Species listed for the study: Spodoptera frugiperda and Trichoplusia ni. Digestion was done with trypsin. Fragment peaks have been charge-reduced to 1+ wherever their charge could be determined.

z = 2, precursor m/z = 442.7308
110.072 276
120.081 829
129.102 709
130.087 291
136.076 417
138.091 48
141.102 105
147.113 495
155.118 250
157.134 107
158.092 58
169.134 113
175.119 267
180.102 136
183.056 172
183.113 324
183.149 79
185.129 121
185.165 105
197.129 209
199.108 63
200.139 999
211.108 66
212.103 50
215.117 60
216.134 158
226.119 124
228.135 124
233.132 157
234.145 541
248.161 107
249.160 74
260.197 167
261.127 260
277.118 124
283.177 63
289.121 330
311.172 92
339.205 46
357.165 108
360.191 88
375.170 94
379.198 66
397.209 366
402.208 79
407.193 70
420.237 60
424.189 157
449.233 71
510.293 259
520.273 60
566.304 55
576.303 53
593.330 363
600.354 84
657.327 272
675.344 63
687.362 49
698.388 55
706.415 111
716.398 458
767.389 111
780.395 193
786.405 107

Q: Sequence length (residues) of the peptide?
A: 7 amino acid residues.

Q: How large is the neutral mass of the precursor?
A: The value is 883.447 Da, the product of (m/z − 1.00728) and 2.

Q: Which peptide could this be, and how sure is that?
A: NLM[Oxidation]LYSK
P(correct): 99%

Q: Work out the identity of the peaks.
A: y1 +K (147.11), y2 +S (234.15), y3 +Y (397.21), y4 +L (510.29), y5 +M[Oxidation] (657.33), b2 +NL (228.14), b3 +M[Oxidation] (375.17), y1-H2O (129.10), y1-NH3 (130.09), y2-H2O (216.13), y3-H2O (379.20), y5-CH4SO (593.33), y6-CH4SO (706.42), b2-NH3 (211.11), b3-CH4SO (311.17), a2 (200.14), internal-M[Oxidation]LY (424.19), imm. Y (136.08)

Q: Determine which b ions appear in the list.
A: b2 and b3.